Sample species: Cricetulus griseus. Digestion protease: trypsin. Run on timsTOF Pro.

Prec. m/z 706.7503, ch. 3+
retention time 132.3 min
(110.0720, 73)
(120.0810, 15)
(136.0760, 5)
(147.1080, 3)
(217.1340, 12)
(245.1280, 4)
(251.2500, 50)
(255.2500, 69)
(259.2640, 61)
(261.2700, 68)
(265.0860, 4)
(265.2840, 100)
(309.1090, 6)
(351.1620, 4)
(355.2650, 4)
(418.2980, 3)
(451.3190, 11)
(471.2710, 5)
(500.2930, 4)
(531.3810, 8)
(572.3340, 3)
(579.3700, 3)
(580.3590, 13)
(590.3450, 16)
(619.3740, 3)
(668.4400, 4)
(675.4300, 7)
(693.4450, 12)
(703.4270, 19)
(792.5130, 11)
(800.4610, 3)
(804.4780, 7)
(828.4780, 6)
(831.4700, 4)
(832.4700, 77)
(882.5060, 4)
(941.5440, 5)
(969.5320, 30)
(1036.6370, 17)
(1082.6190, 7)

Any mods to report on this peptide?
Yes, a TMTpro tag on the N-terminus and a TMTpro tag on K13.

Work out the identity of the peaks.
451.3190 (y1 +K[TMTpro]) | 580.3590 (y2 +E) | 693.4450 (y3 +I) | 792.5130 (y4 +V) | 1036.6370 (y6 +PF) | 590.3450 (b3 +[TMTpro]-PTS) | 703.4270 (b4 +L) | 832.4700 (b5 +E) | 969.5320 (b6 +H) | 1082.6190 (b7 +I) | 675.4300 (y3-H2O) | 572.3340 (b3-H2O) | 804.4780 (a5) | 217.1340 (int PF-CO) | 245.1280 (int PF) | 110.0720 (Imm-H) | 120.0810 (Imm-F)

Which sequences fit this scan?
[TMTpro]-PTSLEHIPFVIEK[TMTpro] (90%); or [TMTpro]-ILHC[Carbamidomethyl]LGLAEDIQK[TMTpro] (5%)
Another sequence also explains some of the peaks.

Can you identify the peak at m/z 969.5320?
At m/z 969.5320 the ion is b6, which denotes the first 6 residues (PTSLEH), charge 1+.

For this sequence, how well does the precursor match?
From the calculated m/z, 706.7533, an error of -4.3 ppm follows.

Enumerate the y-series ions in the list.
y1, y2, y3, y4 and y6.

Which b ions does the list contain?
b3, b4, b5, b6 and b7.